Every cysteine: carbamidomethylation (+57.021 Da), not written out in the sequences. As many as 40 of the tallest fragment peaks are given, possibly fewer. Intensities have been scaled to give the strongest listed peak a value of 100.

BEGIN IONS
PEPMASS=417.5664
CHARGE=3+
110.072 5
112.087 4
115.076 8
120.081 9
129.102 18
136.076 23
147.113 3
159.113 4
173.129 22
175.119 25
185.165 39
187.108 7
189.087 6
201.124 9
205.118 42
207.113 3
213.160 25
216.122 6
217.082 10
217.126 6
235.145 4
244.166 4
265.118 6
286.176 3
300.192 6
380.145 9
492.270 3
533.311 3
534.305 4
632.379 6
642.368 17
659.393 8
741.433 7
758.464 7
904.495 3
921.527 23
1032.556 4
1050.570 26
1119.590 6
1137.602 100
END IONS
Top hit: ISEYVSQLRR
Confidence: 99%
Elemental formula: C54H91N17O17; Share of listed intensity explained: 61%; Bonds covered: 6 of 9; Measured neutral mass: 1249.677 Da
Assignments:
y1 +R 175.119
y5 659.393
y6 +V 758.464
y7 +Y 921.527
y8 +E 1050.570
y9 +S 1137.602
b2 +IS 201.124
y5-17 642.368
y6-17 741.433
y7-17 904.495
y8-18 1032.556
y9-18 1119.590
a2 173.129
VS-28 internal 159.113
VS internal 187.108
SE-28 internal 189.087
SE internal 217.082
SEY internal 380.145
R-17 immonium 112.087
Y immonium 136.076

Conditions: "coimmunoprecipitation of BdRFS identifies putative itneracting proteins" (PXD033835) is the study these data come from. Material from Brachypodium distachyon was analysed. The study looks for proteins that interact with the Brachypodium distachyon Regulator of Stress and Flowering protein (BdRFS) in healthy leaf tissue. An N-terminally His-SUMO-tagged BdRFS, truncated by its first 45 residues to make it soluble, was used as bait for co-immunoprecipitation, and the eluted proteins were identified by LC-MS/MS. Sample details: material: leaf; health: healthy; extract: co-immunoprecipitation eluate, in-gel trypsin digest. Digestion protease: trypsin. Recorded on Q Exactive HF. Fragments with a clear isotope pattern were recalculated as singly charged ions.